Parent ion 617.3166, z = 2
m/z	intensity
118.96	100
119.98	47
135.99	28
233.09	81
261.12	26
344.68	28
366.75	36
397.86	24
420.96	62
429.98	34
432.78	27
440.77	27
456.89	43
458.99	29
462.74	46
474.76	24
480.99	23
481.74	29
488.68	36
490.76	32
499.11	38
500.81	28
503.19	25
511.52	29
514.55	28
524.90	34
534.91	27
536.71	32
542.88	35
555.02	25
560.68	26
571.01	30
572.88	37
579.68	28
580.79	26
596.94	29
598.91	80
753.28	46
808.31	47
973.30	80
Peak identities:
y6: 753.28
y7^2: 458.99
y8: 973.30
y9^2: 560.68
b2: 261.12
b4: 480.99
a2: 233.09
Y immonium: 135.99
ID: LFGYNSYTIR, probable, 90%
Modifications: none
Mass error: -0.3 ppm
Share of listed intensity explained: 22%
Backbone bonds with an ion: 4 of 9
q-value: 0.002
Protein's organism: Cupriavidus necator

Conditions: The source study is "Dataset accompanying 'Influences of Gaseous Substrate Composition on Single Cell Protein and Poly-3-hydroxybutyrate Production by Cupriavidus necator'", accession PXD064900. Organism(s): Cupriavidus necator H16. Sample details: strain: H16 (ATCC 17699); material: cell pellet; medium: defined minimal medium DSM 55 modified. The peptides come from proteins digested with trypsin. MS instrument: Orbitrap Fusion Lumos. Fragment masses are of low resolution, good to about 0.5 m/z.